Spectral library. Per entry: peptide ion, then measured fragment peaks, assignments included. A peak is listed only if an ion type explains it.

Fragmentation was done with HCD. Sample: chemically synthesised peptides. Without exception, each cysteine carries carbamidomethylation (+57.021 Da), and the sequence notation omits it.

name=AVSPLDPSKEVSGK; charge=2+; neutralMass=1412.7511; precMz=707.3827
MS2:
picco 129.102: 2 "y1-H2O"
picco 143.118: 4 "a2"
picco 147.112: 2 "y1"
picco 171.113: 8 "b2"
picco 204.133: 3 "y2"
picco 258.145: 8 "b3"
picco 291.167: 6 "y3"
picco 326.170: 8 "internal-PLD"
picco 390.235: 4 "y4"
picco 413.200: 6 "internal-SPLD"
picco 468.280: 2 "b5"
picco 519.279: 2 "y5"
picco 569.808: 2 "y11-H2O^2"
picco 578.813: 90 "y11^2"
picco 583.308: 16 "b6"
picco 613.328: 4 "y12-H2O^2"
picco 622.330: 100 "y12^2"
picco 671.857: 4 "y13^2"
picco 698.382: 20 "precursor-H2O^2"
picco 831.458: 29 "y8"
picco 946.481: 5 "y9"
picco 1024.529: 2 "b10"
picco 1059.569: 2 "y10"
picco 1156.617: 10 "y11"
picco 1210.629: 2 "b12"
picco 1243.659: 6 "y12"
Reliability: 99%

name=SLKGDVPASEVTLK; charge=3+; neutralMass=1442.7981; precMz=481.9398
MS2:
picco 129.102: 1 "y1-H2O"
picco 147.113: 2 "y1"
picco 169.097: 2 "internal-PA"
picco 173.128: 2 "a2"
picco 201.123: 1 "b2"
picco 217.082: 1 "internal-SE"
picco 260.197: 1 "y2"
picco 300.671: 2 "b6^2"
picco 338.697: 7 "y6^2"
picco 340.192: 2 "b7-H2O^2"
picco 349.197: 29 "b7^2"
picco 361.243: 3 "y3"
picco 384.715: 9 "b8^2"
picco 400.219: 8 "internal-KGDV"
picco 413.737: 16 "y8-H2O^2"
picco 419.227: 2 "b9-H2O^2"
picco 422.742: 100 "y8^2"
picco 428.229: 3 "b9^2"
picco 460.312: 7 "y4"
picco 475.936: 21 "precursor-H2O^3"
picco 483.748: 2 "b10-H2O^2"
picco 501.266: 10 "b5"
picco 582.323: 3 "b6-H2O"
picco 589.355: 8 "y5"
picco 600.334: 78 "b6"
picco 622.348: 3 "y12^2"
picco 676.387: 44 "y6"
picco 729.416: 2 "y7-H2O"
picco 747.424: 27 "y7"
picco 768.423: 7 "b8"
picco 826.465: 2 "y8-H2O"
picco 844.477: 12 "y8"
Reliability: 99%